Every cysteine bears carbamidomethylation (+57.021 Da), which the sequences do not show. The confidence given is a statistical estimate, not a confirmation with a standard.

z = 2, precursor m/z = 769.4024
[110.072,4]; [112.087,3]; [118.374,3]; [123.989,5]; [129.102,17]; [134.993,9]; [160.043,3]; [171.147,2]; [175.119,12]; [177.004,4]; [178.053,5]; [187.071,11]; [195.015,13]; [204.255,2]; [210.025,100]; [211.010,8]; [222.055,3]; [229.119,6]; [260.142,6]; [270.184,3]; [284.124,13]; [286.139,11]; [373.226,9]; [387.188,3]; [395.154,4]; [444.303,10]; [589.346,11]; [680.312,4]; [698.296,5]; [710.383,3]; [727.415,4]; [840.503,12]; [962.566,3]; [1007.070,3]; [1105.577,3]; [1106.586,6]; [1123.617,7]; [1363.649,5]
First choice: GEVEPADLPADLRR
Probability: 0.99
Other candidates: n/a
Elemental formula: C65H108N20O23
Backbone bonds with an ion: 7 of 13
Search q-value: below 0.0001
Organism: Leishmania tarentolae
Order taken from the database: G1-E2, P5-D7, P9-D11, L12-R13
Identified fragments: 112.087 is imm(R-NH3), 175.119 is y(1), 187.071 is b(2), 284.124 is internal PAD, 286.139 is b(3), 444.303 is y(3), 698.296 is b(7), 727.415 is y(6), 840.503 is y(7), 1106.586 is y(10)-NH3, 1123.617 is y(10)

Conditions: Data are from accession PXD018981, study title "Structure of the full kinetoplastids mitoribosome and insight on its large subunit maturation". Organisms in this study: Leishmania tarentolae and Trypanosoma cruzi cruzi. The proteins underwent trypsin digestion. Fragment spectra were generated by HCD and measured on Q Exactive.